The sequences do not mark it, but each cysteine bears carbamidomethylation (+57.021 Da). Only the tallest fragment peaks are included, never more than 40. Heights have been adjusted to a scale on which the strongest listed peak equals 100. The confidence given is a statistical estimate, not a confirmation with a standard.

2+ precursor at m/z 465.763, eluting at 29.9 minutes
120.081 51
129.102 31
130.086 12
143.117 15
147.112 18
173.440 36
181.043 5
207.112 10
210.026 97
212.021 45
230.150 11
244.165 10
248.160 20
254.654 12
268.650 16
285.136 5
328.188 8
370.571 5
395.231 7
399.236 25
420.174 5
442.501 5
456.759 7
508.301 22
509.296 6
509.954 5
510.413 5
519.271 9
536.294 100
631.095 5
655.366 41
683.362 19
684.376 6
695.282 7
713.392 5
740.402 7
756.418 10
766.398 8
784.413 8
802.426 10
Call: RLEHFTK
P(correct): 90%
Modified residues: none; Molecular formula: C42H67N13O11; Calculated monoisotopic mass: 929.5083 Da; Backbone bonds with an ion: 4 of 6; Source protein: F-actin-uncapping protein LRRC16A (Carmil1, Q6EDY6); Position in protein: 985-991; Organism: Mus musculus; Measured neutral mass: 929.511 Da
Peak annotations: b4 at 536.294, imm(F) at 120.081, a5 at 655.366, y1-H2O at 129.102, b3 at 399.236, a4 at 508.301, y2 at 248.160, b5 at 683.362, y1 at 147.112, b4^2 at 268.650, y1-NH3 at 130.086, y2-H2O at 230.150, a6 at 756.418, b4-NH3 at 519.271, b6-H2O at 766.398, b6 at 784.413, y3 at 395.231, p-H2O^2 at 456.759, int HF at 285.136

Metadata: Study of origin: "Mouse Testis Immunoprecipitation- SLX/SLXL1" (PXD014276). The material is from Mus musculus. The sample: material: testis lysate; treatment: SLX/SLXL1 antibody immunoprecipitation. Proteolysis was carried out with trypsin. These are HCD spectra.